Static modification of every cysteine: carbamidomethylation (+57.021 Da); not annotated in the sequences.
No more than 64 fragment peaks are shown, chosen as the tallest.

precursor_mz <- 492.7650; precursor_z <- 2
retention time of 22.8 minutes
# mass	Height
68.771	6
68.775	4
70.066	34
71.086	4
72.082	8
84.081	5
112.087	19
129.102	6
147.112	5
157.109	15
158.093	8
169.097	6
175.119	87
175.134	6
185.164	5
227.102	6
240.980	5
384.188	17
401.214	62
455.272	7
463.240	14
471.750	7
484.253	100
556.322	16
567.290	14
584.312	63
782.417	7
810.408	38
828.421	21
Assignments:
m/z 175.119: y1
m/z 401.214: y3
m/z 828.421: y7
m/z 455.272: b4
m/z 584.312: b5
m/z 810.408: b7
m/z 157.109: y1-H2O
m/z 158.093: y1-NH3
m/z 384.188: y3-NH3
m/z 567.290: b5-NH3
m/z 556.322: a5
m/z 782.417: a7
m/z 484.253: p-NH3(2+)
m/z 227.102: EP internal
m/z 70.066: immonium P
m/z 72.082: immonium V
m/z 112.087: immonium R-NH3
Leading candidate: RAVQEPER
Conf.: 98%
Modified residues: none
Formula: C40H69N15O14
Monoisotopic mass: 983.5148 Da
Mass error: +0.6 ppm
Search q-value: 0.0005
Residues the ladder does not order: A2-Q4, P6-E7

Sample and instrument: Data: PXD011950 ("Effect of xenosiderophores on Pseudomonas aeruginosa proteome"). Source organism: Pseudomonas aeruginosa PAO1. Sample conditions: strain: PAO1; material: cell lysate; medium: iron-starvation medium. Digest: trypsin. Data were collected on Q Exactive.